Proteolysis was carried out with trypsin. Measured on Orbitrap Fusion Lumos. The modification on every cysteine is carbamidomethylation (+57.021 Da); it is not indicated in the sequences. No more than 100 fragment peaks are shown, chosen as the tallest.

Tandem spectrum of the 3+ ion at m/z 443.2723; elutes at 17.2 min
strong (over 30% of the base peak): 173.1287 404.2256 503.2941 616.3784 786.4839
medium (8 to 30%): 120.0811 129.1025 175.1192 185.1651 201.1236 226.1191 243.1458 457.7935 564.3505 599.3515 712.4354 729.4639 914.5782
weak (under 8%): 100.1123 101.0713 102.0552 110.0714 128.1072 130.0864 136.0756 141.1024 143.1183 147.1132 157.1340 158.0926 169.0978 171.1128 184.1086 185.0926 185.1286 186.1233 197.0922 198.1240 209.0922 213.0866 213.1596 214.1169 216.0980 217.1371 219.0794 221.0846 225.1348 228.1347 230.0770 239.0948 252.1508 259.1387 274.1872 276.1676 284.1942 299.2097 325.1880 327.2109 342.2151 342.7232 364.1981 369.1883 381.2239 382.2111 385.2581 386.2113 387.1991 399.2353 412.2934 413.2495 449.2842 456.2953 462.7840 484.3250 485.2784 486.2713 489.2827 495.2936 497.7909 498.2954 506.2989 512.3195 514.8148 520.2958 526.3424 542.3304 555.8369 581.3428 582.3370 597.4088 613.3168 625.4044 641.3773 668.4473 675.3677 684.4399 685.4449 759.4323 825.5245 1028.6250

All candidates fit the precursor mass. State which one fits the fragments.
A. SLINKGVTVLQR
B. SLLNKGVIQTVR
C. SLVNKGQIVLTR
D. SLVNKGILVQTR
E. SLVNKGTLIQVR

D: SLVNKGILVQTR.

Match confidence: confident, 99%
Fragment annotation:
173.13: a2+
786.48: y7+
616.38: y5+
503.29: y4+
404.23: y3+
201.12: b2+
457.79: y8++
175.12: y1+
729.46: y6+
914.58: y8+
564.35: y10++
185.17: internal LV-CO
712.44: b7+
599.35: b6+
243.15: y4-H2O++
514.81: y9++
276.17: y2+
387.20: y3-NH3+
214.12: internal VN
143.12: internal GI-CO
555.84: y10-NH3++
299.21: internal KGI
213.16: internal LV
399.24: internal VNKG
413.25: internal NKGI
386.21: y3-H2O+
101.07: Q immonium
342.22: internal VNK
581.34: b6-H2O+
158.09: y1-NH3+
186.12: internal KG
259.14: y2-NH3+
486.27: y4-NH3+
485.28: y4-H2O+
228.13: internal VQ
506.30: y9-NH3++
825.52: b8+
412.29: internal KGIL
449.28: y8-NH3++
684.44: a7+
171.11: internal GI
252.15: y4++
542.33: b5+
1028.63: y9+